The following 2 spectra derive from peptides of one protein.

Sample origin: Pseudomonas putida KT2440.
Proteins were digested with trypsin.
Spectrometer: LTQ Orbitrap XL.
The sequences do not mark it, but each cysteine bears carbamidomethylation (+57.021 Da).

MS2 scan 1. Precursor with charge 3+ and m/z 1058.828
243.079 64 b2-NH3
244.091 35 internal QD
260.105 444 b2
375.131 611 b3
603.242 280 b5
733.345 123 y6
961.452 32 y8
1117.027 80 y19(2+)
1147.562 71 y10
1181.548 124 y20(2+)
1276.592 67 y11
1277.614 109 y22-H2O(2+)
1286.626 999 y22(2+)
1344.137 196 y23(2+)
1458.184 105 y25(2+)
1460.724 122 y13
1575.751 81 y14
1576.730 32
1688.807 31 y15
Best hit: MQDLDPIETQEWLDALESVLDKEGEDR
P(correct): 99%
Alternative assignments: none in contention

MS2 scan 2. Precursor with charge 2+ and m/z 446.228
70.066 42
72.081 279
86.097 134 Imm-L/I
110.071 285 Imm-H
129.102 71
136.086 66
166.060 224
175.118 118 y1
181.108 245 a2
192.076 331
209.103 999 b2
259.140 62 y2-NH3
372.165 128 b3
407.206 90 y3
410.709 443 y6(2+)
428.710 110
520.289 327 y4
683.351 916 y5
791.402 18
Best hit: AHYLMTR
P(correct): 99%
Alternative assignments: none in contention

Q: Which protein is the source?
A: Pyruvate dehydrogenase E1 component (aceE, Q88QZ5).

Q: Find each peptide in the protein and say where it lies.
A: MQDLDPIETQEWLDALESVLDKEGEDR (1-27), AHYLMTR (28-34).

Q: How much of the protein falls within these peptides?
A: 34 of its 881 residues (4%).